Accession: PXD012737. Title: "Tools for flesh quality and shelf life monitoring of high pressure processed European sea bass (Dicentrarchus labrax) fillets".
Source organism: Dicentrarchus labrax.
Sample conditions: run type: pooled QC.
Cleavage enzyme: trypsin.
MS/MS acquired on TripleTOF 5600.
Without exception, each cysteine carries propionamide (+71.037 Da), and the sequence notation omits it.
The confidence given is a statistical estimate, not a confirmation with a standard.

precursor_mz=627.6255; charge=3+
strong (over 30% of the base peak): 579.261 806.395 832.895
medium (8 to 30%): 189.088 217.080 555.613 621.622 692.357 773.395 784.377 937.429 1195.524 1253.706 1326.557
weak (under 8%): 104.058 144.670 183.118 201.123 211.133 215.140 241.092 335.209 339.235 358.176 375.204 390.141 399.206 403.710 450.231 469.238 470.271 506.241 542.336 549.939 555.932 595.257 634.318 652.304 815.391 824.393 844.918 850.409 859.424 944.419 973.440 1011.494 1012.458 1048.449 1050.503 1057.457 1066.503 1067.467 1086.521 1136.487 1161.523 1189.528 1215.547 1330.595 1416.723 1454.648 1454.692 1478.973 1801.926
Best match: DTPLKMEEMNLEDSTK 0.99
Modified residues: none; Elemental formula: C77H129N19O31S2; Precursor error: +0.2 ppm; Bond coverage: 10 of 15; Neutral mass: 1879.855 Da
Annotation: 189.088 a2, 217.080 b2, 579.261 y5, 595.257 b10++, 621.622 parent-H2O+++, 692.357 y6, 784.377 y13++, 806.395 y7, 815.391 b7, 824.393 y14-NH3++, 832.895 y14++, 937.429 y8, 1048.449 y9-H2O, 1057.457 b9-H2O, 1161.523 a10, 1189.528 b10, 1195.524 y10, 1326.557 y11, 1454.648 y12